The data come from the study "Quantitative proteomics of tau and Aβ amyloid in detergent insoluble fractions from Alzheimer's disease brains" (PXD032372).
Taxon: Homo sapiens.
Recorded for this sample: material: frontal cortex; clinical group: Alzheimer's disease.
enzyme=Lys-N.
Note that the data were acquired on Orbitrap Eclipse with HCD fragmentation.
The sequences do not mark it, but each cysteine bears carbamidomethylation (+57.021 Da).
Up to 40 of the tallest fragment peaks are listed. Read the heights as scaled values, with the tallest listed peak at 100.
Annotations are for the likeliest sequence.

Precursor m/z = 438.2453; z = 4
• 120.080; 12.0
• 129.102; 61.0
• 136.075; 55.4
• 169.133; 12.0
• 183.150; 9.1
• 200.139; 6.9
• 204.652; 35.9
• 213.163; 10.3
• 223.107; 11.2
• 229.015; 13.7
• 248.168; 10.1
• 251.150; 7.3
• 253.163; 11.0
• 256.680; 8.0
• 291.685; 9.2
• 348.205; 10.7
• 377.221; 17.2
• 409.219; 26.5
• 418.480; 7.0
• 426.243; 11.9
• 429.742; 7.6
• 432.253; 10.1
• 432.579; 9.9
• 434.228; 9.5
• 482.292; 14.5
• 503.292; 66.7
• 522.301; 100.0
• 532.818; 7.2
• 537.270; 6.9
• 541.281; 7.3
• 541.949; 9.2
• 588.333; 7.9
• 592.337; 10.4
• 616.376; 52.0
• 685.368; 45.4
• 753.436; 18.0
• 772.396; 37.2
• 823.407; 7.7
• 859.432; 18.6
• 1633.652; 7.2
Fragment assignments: 503.29 -> y5 | 616.38 -> y6 | 753.44 -> y7 | 377.22 -> y7++ | 482.29 -> y9++ | 348.21 -> PLH internal | 588.33 -> y11-NH3++ | 532.82 -> y10++ | 200.14 -> b2
ID: KAKDDQTPLHISARLG, probability 90%
Modifications: none
Precursor error: -0.7 ppm
Bonds covered: 6 of 15
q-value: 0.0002
Organism: Homo sapiens
Neutral mass: 1748.952 Da
Order not fixed by the main ion series: K1-A2, K3-Q6, P8-L9, S12-G16
Another precursor seems to contribute: KKPVSSYLRFS, charge 3, m/z 437.92; its peaks: 409.22 -> y3 | 522.30 -> y4 | 685.37 -> y5 | 772.40 -> y6 | 859.43 -> y7